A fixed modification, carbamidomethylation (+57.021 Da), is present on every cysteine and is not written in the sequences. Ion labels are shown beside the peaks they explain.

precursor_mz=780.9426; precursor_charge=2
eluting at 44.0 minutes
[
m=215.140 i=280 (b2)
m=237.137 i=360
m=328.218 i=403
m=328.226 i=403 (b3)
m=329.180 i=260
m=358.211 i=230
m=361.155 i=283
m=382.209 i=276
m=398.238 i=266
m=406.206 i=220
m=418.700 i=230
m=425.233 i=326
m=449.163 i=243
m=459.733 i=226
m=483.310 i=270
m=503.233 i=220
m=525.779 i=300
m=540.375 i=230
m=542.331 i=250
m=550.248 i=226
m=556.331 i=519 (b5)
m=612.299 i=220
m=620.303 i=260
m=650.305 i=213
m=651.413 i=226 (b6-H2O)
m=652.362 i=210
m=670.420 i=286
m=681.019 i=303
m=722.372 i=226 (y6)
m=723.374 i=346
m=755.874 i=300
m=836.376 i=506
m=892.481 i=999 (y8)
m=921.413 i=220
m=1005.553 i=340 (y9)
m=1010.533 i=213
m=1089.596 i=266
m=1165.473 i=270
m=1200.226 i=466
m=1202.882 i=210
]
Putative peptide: TLLVEIIGSPEVYK
Estimated confidence: fairly confident
Mods: none; Elemental formula: C73H121N15O22; Intensity explained: 25%; Bonds covered: 5 of 13; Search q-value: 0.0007; Organism: Caulobacter vibrioides; Order not fixed by the main ion series: T1-L2, V4-E5, I7-G8, S9-K14

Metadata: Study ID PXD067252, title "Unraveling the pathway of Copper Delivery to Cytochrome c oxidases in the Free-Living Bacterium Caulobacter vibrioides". The sample comes from Caulobacter vibrioides NA1000. Recorded for this sample: strain: NA1000; material: whole cells. Protease used: trypsin. The mass spectrometer was timsTOF Pro.